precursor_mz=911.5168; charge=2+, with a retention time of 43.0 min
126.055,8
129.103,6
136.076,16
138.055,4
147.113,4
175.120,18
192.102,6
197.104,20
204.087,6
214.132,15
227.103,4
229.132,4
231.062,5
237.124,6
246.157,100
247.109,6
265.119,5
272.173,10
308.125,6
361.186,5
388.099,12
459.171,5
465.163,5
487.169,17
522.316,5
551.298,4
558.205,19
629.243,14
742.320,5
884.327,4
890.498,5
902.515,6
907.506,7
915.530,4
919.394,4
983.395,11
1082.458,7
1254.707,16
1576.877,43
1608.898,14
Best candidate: GRPSGLPLELVAVATDAR
Match probability: 90%
Mods: none
Theoretical neutral mass: 1821.0108 Da
Precursor mass error: +4.5 ppm
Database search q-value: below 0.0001
Source protein: Juvenile hormone binding protein (Q94607)
Residues: 600-617
Measured neutral mass: 1821.019 Da
Order taken from the database: G1-R2, P3-L6, P7-E9, L10-T15
Identified fragments: 175.12 = y1+; 246.16 = y2+; 361.19 = y3+; 915.53 = y9+; 1254.71 = y12+; 1608.90 = y16+; 214.13 = b2+; 907.51 = b9+; 1576.88 = b16+; 229.13 = y2-NH3+; 197.10 = b2-NH3+; 551.30 = b6-NH3+; 902.52 = parent-H2O++

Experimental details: Digest: trypsin. Acquisition instrument: Q Exactive HF.